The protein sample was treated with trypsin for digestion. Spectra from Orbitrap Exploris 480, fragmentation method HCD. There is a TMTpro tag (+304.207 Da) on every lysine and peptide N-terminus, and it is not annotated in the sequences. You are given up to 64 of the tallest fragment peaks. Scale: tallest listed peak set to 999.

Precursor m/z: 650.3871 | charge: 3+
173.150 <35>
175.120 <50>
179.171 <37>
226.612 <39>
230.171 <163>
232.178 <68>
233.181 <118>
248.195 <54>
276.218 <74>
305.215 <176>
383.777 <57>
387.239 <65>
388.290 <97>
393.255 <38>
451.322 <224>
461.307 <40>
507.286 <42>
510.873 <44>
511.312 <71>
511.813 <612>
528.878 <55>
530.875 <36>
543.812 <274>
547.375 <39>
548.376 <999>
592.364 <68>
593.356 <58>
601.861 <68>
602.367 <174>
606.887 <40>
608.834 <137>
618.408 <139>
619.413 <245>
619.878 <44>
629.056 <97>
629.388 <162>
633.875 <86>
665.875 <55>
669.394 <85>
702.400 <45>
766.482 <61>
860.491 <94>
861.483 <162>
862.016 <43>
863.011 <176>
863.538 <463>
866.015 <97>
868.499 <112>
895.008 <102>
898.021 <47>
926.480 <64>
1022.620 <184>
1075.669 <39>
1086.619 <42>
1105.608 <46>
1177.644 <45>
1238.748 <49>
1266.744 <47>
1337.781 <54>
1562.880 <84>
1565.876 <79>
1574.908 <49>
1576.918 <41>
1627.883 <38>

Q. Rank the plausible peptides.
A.
1. M(+15.99)KSDPFAPK (0.99)

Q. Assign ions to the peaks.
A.
451.322: y1
548.376: y2
619.413: y3
766.482: y4
863.538: y5
1086.619: b4
543.812: b4++
665.875: b6++
1022.620: b4-CH4SO
1266.744: b6-CH4SO
1337.781: b7-CH4SO
629.056: prec-CH4SO+++
305.215: intact tag
629.388: prec-CH4SO+++ isotope

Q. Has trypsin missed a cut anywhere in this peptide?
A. The sequence shows 1: after K2.

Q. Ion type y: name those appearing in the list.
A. y1, y2, y3, y4 and y5.